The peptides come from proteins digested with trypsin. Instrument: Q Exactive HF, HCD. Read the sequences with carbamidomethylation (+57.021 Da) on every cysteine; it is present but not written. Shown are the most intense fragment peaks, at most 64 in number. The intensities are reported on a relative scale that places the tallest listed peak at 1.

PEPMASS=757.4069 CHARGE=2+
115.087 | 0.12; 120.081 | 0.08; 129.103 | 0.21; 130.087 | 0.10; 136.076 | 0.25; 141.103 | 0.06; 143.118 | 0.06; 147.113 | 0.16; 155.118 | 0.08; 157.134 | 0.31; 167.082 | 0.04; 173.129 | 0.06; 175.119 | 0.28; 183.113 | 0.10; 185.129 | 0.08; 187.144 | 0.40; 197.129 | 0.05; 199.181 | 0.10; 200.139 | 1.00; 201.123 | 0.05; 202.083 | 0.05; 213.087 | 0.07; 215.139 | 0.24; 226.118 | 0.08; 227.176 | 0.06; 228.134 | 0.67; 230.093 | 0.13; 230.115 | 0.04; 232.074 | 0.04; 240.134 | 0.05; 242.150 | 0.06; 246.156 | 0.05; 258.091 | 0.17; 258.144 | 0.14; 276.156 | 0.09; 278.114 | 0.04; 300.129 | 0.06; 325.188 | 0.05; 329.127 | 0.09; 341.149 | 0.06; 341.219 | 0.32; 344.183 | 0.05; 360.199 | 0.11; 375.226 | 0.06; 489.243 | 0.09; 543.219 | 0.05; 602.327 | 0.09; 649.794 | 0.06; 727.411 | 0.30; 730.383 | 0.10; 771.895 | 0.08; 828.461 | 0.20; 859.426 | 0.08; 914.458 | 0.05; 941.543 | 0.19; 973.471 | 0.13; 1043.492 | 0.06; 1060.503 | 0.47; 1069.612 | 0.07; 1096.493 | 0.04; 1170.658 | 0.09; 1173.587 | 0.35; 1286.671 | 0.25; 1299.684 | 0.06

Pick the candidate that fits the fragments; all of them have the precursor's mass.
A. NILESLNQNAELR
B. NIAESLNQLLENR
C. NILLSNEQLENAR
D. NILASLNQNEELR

NILLSNEQLENAR, option C.

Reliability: 99%
Annotated peaks: y1 175.119, y2 246.156, y3 360.199, y4 489.243, y5 602.327, y6 730.383, y7 859.426, y8 973.471, y9 1060.503, y10 1173.587, y11 1286.671, b2 228.134, b3 341.219, a2 200.139, int. LS-CO 173.129, int. LS-H2O 183.113, int. IL-CO 199.181, int. LS 201.123, int. SN 202.083, int. IL 227.176, int. QL 242.150